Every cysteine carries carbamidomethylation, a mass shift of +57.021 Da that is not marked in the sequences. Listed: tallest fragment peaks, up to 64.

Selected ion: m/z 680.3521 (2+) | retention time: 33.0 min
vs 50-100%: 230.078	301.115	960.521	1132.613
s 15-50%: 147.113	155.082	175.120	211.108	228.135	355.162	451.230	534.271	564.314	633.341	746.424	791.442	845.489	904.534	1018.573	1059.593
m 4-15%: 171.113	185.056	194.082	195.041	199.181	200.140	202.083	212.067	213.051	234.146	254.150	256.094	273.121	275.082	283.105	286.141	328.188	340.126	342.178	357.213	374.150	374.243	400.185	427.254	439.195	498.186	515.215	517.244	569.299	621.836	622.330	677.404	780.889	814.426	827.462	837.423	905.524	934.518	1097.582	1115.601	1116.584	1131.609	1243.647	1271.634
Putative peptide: DNAVDVLVCNIK
Confidence: 0.99
Also possible: -
Modifications: only the fixed ones | Formula: C57H98N16O20S | Precursor mass error: +2.4 ppm | Intensity explained: 49% | Bond coverage: 9 of 11 | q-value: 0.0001
Peak identities:
ion	m/z
y1	147.113
internal-AV	171.113
a2	202.083
b2-H2O	212.067
b2-NH3	213.051
b2	230.078
a3	273.121
internal-CN	275.082
b3-H2O	283.105
internal-AVD	286.141
b3	301.115
internal-DVL	328.188
y3-NH3	357.213
internal-VCN	374.150
y3	374.243
b4	400.185
internal-VDVL	427.254
b5-NH3	498.186
b5	515.215
y4-NH3	517.244
y4	534.271
y5	633.341
y6	746.424
y7	845.489
y8	960.521
y9	1059.593
Probably mixed in: VQNNLNLIFER (2+), giving y1 175.120, b2 228.135, b3 342.178, y3 451.230, y4 564.314, y5 677.404, y6 791.442, y8 1018.573, y9 1132.613

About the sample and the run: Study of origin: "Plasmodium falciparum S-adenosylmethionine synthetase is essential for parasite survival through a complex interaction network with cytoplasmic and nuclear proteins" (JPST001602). The protease here was trypsin. Ion dissociation was performed by HCD.